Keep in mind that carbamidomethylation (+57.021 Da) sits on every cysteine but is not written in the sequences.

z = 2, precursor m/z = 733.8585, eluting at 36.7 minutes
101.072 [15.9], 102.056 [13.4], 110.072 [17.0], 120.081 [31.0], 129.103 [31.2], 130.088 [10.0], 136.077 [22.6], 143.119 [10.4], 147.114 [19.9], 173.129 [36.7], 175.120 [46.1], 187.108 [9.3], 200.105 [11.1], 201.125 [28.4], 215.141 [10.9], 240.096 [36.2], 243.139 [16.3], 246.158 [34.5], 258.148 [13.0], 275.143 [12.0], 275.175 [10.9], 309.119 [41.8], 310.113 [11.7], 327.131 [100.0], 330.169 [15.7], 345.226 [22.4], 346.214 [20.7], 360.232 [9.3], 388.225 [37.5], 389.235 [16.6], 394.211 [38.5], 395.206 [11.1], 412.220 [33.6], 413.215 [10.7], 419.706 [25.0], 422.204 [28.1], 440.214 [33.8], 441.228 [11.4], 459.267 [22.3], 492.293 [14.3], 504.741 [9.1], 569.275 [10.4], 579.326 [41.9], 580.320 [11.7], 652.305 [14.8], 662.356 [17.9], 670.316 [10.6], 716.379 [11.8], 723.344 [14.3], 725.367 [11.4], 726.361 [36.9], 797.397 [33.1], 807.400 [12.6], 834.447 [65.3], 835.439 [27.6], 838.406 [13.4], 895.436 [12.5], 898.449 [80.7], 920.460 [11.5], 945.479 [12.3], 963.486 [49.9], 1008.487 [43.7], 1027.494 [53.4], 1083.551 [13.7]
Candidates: {"(pyro)-QQSLETAM(ox)SFVAR": "very high, 99%"}
Calculated mass: 1465.6871 Da; Precursor mass error: +10.4 ppm; Share of listed intensity explained: 57%; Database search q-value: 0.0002; Protein match: Collagen alpha-3(VI) chain (COL6A3, P12111); Organism: Homo sapiens
Interpreted peaks:
ion	m/z
imm Q	101.072
imm E	102.056
imm F	120.081
internal SL-CO	173.129
y(1)	175.120
internal SL	201.125
b(2)	240.096
y(2)	246.158
b(3)-H2O	309.119
b(3)	327.131
internal SLE	330.169
y(3)	345.226
a(4)	412.220
b(4)-H2O	422.204
b(4)	440.214
y(4)	492.293
y(5)	579.326
b(6)-H2O	652.305
b(6)	670.316
b(7)-H2O	723.344
y(6)	726.361
y(7)	797.397
y(8)-CH4SO	834.447
y(8)	898.449
y(9)	1027.494

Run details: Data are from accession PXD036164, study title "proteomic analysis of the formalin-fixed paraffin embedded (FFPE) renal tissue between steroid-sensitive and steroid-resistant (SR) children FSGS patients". The sample originates from Homo sapiens. Digested with trypsin. The fragmentation method was HCD, and the measurements were made on Q Exactive HF.